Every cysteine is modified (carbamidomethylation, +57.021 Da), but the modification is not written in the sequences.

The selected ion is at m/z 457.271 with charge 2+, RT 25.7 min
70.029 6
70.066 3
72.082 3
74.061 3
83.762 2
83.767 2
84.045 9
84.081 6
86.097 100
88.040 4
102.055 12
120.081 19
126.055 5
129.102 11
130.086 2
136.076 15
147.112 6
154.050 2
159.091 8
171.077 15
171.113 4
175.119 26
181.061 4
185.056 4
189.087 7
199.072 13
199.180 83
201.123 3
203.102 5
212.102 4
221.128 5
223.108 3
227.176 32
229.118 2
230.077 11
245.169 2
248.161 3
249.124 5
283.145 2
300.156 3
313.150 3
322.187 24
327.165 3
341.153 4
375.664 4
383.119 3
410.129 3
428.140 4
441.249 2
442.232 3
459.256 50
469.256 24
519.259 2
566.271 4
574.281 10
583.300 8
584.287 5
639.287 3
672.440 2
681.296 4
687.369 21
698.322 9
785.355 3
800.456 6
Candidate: ILIDPNTK
Est. probability: 99%
Modifications: none
Backbone bonds with an ion: 6 of 7
Neutral mass: 912.527 Da
Order not fixed by the main ion series: P5-N6
Identified fragments: Imm-L/I 86.097 | a2 199.180 | y4 459.256 | b2 227.176 | y6 687.369 | y1-H2O 129.102 | y5 574.281 | y1 147.112 | y7 800.456 | Imm-K-NH3 84.081 | y4-H2O++ 221.128 | internal-PN 212.102 | Imm-D 88.040 | y4-NH3 442.232 | internal-ID-CO 201.123 | Imm-T 74.061 | internal-PNT 313.150 | y2 248.161 | Imm-P 70.066 | y4-H2O 441.249 | y1-NH3 130.086 | internal-ID 229.118

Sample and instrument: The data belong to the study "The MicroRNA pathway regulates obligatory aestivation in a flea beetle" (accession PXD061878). The sample was sourced from Psylliodes chrysocephalus. Proteins were cut into peptides with trypsin. Recorded with HCD fragmentation (instrument: Q Exactive).